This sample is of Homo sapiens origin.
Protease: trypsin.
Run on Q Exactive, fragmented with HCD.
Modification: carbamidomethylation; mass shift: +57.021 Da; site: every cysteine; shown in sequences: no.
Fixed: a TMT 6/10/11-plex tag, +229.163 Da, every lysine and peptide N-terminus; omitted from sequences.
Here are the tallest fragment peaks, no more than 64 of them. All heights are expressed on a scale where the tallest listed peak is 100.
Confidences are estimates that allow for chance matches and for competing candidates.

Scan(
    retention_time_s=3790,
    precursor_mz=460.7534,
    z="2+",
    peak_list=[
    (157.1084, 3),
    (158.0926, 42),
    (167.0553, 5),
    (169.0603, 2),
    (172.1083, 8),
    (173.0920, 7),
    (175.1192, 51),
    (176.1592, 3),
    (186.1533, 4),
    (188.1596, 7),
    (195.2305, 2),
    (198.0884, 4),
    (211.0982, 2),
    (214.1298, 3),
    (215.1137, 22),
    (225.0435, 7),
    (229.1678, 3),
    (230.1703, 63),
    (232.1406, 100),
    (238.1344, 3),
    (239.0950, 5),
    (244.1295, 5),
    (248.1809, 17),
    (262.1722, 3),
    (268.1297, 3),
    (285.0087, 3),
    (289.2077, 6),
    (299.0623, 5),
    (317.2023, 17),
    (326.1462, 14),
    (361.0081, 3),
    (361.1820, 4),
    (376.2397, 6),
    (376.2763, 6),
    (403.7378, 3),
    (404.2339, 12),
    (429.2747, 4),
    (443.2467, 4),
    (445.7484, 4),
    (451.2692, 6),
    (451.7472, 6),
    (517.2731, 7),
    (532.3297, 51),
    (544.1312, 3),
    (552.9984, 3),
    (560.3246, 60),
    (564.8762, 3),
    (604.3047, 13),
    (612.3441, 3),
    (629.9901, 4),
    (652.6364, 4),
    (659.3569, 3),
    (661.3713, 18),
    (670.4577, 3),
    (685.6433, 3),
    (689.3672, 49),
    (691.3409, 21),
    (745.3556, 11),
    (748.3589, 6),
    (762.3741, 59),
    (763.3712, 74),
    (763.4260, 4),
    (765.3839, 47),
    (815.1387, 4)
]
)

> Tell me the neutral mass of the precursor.
919.492 Da; that is (m/z − 1.00728) times 2.

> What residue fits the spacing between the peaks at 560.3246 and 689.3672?
Gap of 129.0426 observed, consistent with residue mass 129.0426 for glutamate (E).

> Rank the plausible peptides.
{"SSGVEGR": "90%"}

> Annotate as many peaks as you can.
y1 (175.12), y2 (232.14), y3 (361.18), y5 (517.27), y6 (604.30), b1 (317.20), b2 (404.23), b4 (560.32), b5 (689.37), y1-H2O (157.11), y1-NH3 (158.09), y2-H2O (214.13), y2-NH3 (215.11), b3-H2O (443.25), a1 (289.21), a2 (376.24), a4 (532.33), a5 (661.37), precursor-H2O²⁺ (451.75), int(SGV) (244.13), tag ion (230.17)

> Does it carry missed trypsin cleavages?
Missed sites: 0.

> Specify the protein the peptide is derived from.
Putative protein ZBED10P (ZBED10P, Q96FA7), residues 139 to 145; number of other genes with the same peptide: 1.

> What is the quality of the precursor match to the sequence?
Against the calculated m/z of 460.7536, the error is -0.4 ppm.

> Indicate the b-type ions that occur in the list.
b1, b2, b4 and b5.